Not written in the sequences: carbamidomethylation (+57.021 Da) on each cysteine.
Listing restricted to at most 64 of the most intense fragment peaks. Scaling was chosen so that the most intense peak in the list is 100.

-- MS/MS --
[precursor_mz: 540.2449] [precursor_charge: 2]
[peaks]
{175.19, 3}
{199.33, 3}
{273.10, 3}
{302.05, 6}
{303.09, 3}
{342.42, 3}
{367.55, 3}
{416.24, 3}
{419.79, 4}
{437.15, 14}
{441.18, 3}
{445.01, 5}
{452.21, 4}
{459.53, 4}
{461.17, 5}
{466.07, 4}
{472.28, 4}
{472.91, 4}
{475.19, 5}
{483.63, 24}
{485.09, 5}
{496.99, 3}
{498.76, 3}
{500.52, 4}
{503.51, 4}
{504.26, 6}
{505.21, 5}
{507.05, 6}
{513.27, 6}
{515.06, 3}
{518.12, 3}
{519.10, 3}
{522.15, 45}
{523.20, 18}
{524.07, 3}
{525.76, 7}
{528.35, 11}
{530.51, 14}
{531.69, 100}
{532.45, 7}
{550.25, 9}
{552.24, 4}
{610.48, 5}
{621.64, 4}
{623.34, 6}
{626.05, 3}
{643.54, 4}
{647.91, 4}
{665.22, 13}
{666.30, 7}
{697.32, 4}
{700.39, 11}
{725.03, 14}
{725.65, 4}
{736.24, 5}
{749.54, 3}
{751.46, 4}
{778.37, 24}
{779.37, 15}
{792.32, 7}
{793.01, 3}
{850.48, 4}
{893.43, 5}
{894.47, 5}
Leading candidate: WDLDLM[+15.9949]DR
Probability correct: 98%
Calculated mass: 1078.4753 Da; Mass error: -0.1 ppm; Bonds covered: 6 of 7; Measured neutral mass: 1078.475 Da; Residues whose order the peaks leave open: M6-D7
Ion assignments:
m/z 175.19: y1
m/z 273.10: y2-NH3
m/z 302.05: b2
m/z 437.15: y3
m/z 531.69: prec-H2O^2
m/z 550.25: y4
m/z 665.22: y5
m/z 666.30: y5 iso1
m/z 778.37: y6
m/z 779.37: y6 iso1
m/z 893.43: y7

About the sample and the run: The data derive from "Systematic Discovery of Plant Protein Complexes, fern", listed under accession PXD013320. Taxonomy: Ceratopteris richardii. Conditions of this sample: run type: fraction series; material: frond extract; extract: native extract, size exclusion chromatography. Protein cleavage by trypsin. Analysis was carried out on Orbitrap Fusion. MS2 resolution: low (0.5 m/z tolerance).